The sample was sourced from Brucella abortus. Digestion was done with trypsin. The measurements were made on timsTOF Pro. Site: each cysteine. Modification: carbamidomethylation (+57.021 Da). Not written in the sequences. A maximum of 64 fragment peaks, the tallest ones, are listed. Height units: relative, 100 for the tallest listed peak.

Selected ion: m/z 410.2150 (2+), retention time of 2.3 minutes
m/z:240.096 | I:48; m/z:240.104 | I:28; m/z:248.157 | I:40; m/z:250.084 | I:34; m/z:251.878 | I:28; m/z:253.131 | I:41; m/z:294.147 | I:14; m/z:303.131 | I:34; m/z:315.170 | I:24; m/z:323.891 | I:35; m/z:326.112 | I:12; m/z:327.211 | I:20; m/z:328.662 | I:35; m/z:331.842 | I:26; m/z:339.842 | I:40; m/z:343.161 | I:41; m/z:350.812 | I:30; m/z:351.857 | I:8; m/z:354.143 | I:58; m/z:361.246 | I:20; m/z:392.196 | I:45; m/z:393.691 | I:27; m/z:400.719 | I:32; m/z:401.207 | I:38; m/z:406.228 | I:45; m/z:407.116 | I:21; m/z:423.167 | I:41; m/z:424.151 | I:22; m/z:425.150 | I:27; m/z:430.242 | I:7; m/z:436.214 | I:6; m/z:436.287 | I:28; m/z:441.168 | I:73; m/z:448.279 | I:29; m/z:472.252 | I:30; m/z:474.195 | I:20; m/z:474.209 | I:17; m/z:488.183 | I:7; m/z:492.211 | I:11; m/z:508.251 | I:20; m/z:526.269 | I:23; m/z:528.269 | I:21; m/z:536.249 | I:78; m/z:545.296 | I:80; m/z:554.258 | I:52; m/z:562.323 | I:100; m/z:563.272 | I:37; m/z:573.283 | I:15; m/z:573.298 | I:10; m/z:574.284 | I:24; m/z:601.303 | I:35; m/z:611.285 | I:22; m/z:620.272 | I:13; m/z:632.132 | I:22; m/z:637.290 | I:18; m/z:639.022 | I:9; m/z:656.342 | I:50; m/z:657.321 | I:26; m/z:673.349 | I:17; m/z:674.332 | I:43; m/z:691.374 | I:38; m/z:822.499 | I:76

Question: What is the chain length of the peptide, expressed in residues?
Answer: Peptide length = 7 residues.

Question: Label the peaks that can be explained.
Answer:
b(2)-H2O 240.096
internal-NSL 315.170
b(3)-H2O 354.143
y(3) 361.246
precursor-H2O++ 401.207
y(4) 448.279
y(5)-NH3 545.296
b(5)-H2O 554.258
y(5) 562.323
y(6)-H2O 673.349
y(6)-NH3 674.332

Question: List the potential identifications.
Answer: QENSLTK (near certain)

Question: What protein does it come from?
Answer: DNA ligase (ligA, Q57C89), residues 507 to 513.

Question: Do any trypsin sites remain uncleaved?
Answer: Missed sites: 0.

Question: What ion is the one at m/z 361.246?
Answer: The m/z 361.246 peak is y(3), meaning the last 3 residues (LTK), charge 1+.